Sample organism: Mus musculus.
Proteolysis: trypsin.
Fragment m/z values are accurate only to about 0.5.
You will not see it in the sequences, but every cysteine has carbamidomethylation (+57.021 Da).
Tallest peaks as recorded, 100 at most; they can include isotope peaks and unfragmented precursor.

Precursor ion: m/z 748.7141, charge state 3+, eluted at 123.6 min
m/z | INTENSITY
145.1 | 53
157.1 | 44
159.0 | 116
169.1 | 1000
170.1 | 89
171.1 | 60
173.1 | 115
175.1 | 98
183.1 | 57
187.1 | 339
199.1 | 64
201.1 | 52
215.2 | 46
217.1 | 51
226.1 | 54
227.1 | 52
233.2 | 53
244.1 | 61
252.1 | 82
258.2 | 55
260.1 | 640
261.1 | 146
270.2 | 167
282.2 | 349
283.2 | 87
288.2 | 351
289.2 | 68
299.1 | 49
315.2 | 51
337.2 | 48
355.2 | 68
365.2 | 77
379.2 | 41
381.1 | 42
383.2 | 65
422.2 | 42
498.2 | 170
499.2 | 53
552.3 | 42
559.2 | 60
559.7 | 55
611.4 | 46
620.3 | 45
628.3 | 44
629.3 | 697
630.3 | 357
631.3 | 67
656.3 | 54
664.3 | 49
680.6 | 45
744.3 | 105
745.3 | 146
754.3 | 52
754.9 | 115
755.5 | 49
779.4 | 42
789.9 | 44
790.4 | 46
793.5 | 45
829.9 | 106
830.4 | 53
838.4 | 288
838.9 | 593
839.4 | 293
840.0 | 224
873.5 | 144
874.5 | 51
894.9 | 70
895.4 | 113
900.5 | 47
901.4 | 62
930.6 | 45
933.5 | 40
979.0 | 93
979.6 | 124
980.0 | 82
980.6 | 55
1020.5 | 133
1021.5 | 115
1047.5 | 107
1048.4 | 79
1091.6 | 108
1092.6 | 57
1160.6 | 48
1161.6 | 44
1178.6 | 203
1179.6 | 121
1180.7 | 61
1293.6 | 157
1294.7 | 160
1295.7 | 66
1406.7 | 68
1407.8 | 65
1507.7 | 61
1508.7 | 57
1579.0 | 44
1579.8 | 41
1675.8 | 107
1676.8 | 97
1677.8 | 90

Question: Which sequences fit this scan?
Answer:
1. TWPALPATLDSAFEDPQTKR (prob. 0.98)

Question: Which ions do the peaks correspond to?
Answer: 175.1 is y(1) | 629.3 is y(5) | 315.2 is y(5)(2+) | 744.3 is y(6) | 873.5 is y(7) | 1020.5 is y(8) | 1091.6 is y(9) | 1178.6 is y(10) | 1293.6 is y(11) | 1406.7 is y(12) | 1507.7 is y(13) | 754.3 is y(13)(2+) | 789.9 is y(14)(2+) | 1675.8 is y(15) | 895.4 is y(16)(2+) | 930.6 is y(17)(2+) | 979.0 is y(18)(2+) | 288.2 is b(2) | 611.4 is y(5)-H2O | 1160.6 is y(10)-H2O | 270.2 is b(2)-H2O | 933.5 is b(9)-H2O | 260.1 is a(2) | 838.4 is b(8) or y(15)(2+) | 159.0 is W immonium | 630.3 is y(5) 13C | 874.5 is y(7) 13C | 1092.6 is y(9) 13C | 1179.6 is y(10) 13C | 1294.7 is y(11) 13C | 1407.8 is y(12) 13C | 1508.7 is y(13) 13C | 1676.8 is y(15) 13C

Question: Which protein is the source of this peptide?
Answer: Matrix metalloproteinase-9 (Mmp9, P41245), residues 577 to 596.

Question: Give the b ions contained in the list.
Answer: b2.